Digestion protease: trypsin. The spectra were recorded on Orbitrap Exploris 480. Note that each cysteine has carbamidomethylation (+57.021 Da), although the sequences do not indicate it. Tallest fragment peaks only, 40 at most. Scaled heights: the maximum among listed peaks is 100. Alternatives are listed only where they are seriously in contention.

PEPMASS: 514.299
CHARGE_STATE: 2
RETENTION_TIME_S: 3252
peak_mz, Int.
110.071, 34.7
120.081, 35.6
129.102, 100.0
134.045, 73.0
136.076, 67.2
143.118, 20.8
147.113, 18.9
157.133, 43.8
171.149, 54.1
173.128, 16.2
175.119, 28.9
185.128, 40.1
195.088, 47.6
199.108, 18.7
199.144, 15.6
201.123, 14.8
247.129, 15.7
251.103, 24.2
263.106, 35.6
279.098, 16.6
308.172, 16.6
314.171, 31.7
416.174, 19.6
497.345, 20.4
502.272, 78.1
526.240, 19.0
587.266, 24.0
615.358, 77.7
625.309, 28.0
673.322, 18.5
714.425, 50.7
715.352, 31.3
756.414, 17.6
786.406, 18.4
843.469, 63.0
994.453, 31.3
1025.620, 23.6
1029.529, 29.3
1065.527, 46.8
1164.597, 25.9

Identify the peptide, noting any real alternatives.
ALEVIGVGNR [high]

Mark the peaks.
a2 157.133; y1 175.119; b2 185.128; b3 314.171; y5 502.272; y6 615.358; y7 714.425; y8 843.469

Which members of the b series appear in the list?
b2 and b3.

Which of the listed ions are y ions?
y1, y5, y6, y7 and y8.

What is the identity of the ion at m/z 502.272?
The ion y5 accounts for m/z 502.272: the last 5 residues (GVGNR), charge 1+.